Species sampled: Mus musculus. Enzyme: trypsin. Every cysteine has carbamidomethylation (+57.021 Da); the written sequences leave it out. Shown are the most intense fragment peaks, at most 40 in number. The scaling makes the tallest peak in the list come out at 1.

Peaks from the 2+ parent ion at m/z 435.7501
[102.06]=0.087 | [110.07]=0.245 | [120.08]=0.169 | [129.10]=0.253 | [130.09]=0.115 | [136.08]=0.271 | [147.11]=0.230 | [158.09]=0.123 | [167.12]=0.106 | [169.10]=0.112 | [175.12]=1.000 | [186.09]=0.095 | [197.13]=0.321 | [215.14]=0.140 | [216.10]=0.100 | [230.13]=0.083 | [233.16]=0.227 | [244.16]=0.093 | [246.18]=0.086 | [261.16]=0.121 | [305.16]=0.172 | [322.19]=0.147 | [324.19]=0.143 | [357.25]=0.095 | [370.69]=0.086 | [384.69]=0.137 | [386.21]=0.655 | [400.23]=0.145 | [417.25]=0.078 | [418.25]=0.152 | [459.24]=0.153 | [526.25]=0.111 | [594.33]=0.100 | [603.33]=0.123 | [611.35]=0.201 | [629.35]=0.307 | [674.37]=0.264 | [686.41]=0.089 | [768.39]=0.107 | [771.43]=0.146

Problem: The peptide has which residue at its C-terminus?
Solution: K, lysine.

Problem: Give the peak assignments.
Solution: {"y1 +K": 147.11, "y2 +V": 246.18, "y5 +VEE": 603.33, "y6 +A": 674.37, "y7 +P": 771.43, "y7^2+": 386.21, "b2 +VP": 197.13, "y1-H2O": 129.10, "y1-NH3": 130.09, "PAVEE internal": 526.25, "immonium E": 102.06}

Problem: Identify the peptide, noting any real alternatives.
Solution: VPAVEEVK
Estimated probability: 99%

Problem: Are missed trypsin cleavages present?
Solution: There are none.

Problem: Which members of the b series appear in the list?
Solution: b2.